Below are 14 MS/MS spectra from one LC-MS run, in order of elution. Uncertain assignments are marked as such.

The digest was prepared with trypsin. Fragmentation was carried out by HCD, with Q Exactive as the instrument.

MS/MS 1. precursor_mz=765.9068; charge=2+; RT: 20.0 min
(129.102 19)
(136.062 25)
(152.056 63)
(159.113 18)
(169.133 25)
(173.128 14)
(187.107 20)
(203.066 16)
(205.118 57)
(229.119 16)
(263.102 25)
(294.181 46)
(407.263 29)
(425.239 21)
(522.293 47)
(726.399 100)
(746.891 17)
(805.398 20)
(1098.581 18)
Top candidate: VSKDFVEPPVLDSV (confidence 0.85)
Ion assignments: {"a2": 159.113, "b2": 187.107, "y2": 205.118, "int. PPV": 294.181, "int. PPVL": 407.263, "int. PVLD": 425.239, "int. PPVLD": 522.293, "y7": 726.399, "b10": 1098.581}

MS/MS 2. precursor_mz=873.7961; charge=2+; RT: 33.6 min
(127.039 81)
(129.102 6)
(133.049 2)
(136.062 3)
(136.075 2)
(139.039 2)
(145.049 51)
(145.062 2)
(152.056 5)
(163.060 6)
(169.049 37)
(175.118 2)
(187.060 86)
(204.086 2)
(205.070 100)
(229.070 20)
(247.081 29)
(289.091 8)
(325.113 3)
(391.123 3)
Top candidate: no reliable match

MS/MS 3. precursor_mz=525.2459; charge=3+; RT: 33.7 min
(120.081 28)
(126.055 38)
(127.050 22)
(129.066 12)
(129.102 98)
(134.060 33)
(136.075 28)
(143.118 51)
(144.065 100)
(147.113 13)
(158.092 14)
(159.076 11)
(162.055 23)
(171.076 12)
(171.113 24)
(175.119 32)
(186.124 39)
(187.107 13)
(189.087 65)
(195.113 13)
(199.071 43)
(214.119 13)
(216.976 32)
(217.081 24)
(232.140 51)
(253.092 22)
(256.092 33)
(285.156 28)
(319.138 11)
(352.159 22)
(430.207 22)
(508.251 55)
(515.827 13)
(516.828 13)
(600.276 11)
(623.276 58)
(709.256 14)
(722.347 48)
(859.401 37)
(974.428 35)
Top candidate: unassigned

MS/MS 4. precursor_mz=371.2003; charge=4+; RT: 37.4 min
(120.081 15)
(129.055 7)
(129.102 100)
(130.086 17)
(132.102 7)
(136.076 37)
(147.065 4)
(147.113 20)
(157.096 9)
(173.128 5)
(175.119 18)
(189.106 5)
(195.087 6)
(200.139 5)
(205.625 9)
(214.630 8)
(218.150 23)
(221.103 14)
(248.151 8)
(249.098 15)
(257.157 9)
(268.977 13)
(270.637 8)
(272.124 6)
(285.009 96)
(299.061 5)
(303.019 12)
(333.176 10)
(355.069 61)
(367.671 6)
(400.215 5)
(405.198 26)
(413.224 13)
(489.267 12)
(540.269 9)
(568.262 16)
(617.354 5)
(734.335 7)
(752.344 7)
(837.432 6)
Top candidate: [Gln->pyro-Glu]-QHRYPSLKGVDAK (confidence 0.99)
Ion assignments: {"y1-H2O": 129.102, "y1-NH3": 130.086, "immonium Y": 136.076, "y1": 147.113, "y2-H2O": 200.139, "y2": 218.150, "a2": 221.103, "b2": 249.098, "int. GVD": 272.124, "y3": 333.176, "b6-H2O(2+)": 367.671, "int. KGVD": 400.215, "b3": 405.198, "y5": 489.267, "a4": 540.269, "b4": 568.262, "b6-H2O": 734.335, "b6": 752.344}

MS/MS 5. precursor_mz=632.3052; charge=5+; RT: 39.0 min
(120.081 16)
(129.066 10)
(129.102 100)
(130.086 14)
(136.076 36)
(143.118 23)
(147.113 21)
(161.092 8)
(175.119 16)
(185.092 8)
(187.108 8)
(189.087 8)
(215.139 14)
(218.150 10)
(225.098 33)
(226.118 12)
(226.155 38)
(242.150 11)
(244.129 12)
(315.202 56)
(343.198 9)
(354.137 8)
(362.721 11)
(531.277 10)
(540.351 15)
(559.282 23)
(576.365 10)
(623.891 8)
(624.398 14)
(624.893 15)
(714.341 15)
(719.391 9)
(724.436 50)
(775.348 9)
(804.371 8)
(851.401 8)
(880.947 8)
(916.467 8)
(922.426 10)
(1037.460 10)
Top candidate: AGITSDKVEDM[Oxidation]YADAHEAIREDPSPKPAK (confidence 0.90)
Ion assignments: {"b2": 129.066, "y1-H2O": 129.102, "y1-NH3": 130.086, "immonium Y": 136.076, "y1": 147.113, "y2": 218.150, "b3": 242.150, "y3": 315.202, "b4": 343.198, "y7(2+)": 362.721, "y5": 540.351, "y13(2+)": 719.391, "y7": 724.436, "y16(2+)": 880.947, "y17(2+)": 916.467}

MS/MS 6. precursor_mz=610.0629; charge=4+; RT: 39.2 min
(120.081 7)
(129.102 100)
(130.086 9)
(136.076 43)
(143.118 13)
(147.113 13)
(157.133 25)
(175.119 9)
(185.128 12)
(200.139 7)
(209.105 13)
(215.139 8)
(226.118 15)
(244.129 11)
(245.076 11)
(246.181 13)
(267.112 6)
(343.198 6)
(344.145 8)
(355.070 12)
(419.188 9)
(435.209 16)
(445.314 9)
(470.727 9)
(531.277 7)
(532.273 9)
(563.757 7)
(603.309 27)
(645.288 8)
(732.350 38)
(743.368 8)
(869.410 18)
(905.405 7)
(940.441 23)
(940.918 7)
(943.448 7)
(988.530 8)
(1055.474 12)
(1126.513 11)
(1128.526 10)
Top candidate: LASLRAEADEANAHADELDAKVK (confidence 0.60)
Ion assignments: {"y1-H2O": 129.102, "y1-NH3": 130.086, "y1": 147.113, "a2": 157.133, "b2": 185.128, "y2": 246.181, "y4": 445.314, "y18-NH3(2+)": 940.441, "y9": 988.530}

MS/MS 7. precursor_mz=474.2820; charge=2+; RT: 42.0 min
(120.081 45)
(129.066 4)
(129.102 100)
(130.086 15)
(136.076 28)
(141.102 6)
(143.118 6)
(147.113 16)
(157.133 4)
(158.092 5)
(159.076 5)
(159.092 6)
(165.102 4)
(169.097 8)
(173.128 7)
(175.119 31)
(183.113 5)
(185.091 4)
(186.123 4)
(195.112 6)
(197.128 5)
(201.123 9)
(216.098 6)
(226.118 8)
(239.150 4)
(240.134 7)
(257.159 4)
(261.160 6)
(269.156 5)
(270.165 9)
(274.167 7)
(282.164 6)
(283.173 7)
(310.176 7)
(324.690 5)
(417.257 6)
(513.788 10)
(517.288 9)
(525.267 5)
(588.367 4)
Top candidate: no confident match

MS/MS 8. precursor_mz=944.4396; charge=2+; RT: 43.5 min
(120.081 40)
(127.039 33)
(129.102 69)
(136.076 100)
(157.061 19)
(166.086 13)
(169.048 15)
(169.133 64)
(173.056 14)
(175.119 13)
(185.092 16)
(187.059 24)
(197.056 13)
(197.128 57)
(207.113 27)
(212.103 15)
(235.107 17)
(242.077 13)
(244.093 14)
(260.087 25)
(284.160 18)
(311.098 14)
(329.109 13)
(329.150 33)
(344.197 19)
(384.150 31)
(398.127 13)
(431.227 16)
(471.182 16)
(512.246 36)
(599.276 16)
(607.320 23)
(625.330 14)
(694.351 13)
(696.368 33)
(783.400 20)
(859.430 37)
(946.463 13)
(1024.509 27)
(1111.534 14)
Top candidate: none found

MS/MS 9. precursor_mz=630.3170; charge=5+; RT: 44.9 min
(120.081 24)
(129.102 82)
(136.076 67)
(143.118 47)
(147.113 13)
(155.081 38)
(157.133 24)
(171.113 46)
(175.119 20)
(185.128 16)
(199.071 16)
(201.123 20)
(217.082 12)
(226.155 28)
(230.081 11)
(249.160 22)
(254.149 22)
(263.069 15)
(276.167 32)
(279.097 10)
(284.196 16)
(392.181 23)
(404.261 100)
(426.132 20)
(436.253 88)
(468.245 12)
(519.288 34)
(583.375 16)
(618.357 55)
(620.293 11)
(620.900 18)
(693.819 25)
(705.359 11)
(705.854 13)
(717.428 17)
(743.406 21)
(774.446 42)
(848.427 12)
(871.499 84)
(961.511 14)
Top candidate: VAIYDPKVEHEQIYM[Oxidation]DLSEPGVVDTRK (confidence 0.90)
Ion assignments: {"y1-H2O": 129.102, "immonium Y": 136.076, "a2": 143.118, "y1": 147.113, "int. PG": 155.081, "int. AI-CO": 157.133, "b2": 171.113, "int. AI": 185.128, "int. SE-H2O": 199.071, "int. LS": 201.123, "int. SE": 217.082, "int. PK": 226.155, "int. PGV": 254.149, "int. M[Oxidation]D": 263.069, "int. YD": 279.097, "b3": 284.196, "int. IYD": 392.181, "y3": 404.261, "int. YM[Oxidation]D": 426.132, "y8(2+)": 436.253, "int. PGVVD": 468.245, "y4": 519.288, "y5": 618.357, "b12(2+)": 705.359, "y6": 717.428, "y7": 774.446, "y8": 871.499}

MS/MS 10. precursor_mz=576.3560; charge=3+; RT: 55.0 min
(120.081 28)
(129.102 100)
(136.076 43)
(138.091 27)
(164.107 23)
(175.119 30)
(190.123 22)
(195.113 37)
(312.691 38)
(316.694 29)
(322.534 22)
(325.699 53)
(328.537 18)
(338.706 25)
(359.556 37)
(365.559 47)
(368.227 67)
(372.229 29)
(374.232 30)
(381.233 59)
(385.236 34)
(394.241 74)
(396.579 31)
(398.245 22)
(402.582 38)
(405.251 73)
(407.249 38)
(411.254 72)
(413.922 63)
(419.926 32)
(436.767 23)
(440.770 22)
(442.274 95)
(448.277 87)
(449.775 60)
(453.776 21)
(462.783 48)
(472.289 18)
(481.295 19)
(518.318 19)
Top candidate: unidentified

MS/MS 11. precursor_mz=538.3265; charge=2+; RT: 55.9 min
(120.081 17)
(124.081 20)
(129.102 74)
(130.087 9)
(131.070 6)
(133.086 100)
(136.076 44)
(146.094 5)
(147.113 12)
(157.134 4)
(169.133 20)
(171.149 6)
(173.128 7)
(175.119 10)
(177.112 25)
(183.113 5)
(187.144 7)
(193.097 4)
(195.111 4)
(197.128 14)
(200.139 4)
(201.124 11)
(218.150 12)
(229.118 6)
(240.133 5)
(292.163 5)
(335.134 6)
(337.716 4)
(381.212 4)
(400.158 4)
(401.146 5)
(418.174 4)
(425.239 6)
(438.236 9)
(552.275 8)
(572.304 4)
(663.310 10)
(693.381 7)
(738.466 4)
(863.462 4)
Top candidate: none found

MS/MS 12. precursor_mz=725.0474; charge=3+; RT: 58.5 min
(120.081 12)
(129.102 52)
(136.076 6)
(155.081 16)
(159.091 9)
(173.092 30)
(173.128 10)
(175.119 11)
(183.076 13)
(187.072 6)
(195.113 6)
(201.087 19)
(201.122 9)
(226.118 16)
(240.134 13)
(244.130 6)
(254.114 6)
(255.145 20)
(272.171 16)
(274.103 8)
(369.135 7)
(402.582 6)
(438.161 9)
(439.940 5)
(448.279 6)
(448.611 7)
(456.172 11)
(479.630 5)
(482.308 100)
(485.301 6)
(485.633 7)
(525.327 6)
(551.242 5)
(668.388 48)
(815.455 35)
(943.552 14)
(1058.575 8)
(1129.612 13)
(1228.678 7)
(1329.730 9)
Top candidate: EAADSLEKTVADKFWPLPR (confidence 0.99)
Ion assignments: {"immonium F": 120.081, "immonium W": 159.091, "a2": 173.092, "int. SL-CO": 173.128, "y1": 175.119, "b2-H2O": 183.076, "int. AD": 187.072, "b2": 201.087, "int. SL": 201.122, "a3": 244.130, "b3-H2O": 254.114, "y2-NH3": 255.145, "y2": 272.171, "int. ADS": 274.103, "b5-H2O": 456.172, "y4": 482.308, "y5": 668.388, "y6": 815.455, "y7": 943.552, "y8": 1058.575, "y9": 1129.612, "y10": 1228.678, "y11": 1329.730}

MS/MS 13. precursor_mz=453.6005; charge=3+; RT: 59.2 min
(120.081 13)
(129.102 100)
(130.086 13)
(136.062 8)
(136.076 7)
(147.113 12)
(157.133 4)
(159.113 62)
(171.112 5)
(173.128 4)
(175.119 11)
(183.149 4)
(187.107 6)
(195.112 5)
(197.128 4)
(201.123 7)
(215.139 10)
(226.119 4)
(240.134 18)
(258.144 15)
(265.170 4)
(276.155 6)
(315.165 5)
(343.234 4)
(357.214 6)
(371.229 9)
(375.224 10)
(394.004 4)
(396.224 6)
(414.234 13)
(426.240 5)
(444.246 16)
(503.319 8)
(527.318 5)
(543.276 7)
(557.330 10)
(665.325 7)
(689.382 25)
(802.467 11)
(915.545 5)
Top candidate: SVKEILGEKVEK (confidence 0.80); TVKDILGEKVEK (confidence 0.15)
More than one peptide fits the precursor and some of the fragments.
Ion assignments (top candidate): {"y1-H2O": 129.102, "y1-NH3": 130.086, "y1": 147.113, "a2": 159.113, "int. LG": 171.112, "b2": 187.107, "y2-H2O": 258.144, "y2": 276.155, "int. GEK": 315.165, "y3-H2O": 357.214, "int. KEI": 371.229, "y3": 375.224, "int. GEKV": 414.234, "b4": 444.246, "y4": 503.319, "b5": 557.330, "y6": 689.382, "y7": 802.467, "y8": 915.545}

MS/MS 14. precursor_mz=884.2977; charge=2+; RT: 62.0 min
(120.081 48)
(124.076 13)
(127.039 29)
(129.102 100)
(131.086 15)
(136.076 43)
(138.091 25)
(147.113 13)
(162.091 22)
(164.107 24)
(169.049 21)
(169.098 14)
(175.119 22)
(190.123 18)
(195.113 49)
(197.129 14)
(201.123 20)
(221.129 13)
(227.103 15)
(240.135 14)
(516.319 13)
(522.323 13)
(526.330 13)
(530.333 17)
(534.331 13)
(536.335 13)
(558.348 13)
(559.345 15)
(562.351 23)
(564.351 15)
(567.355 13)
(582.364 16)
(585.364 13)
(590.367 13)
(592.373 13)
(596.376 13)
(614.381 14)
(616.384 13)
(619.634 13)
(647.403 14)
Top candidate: unassigned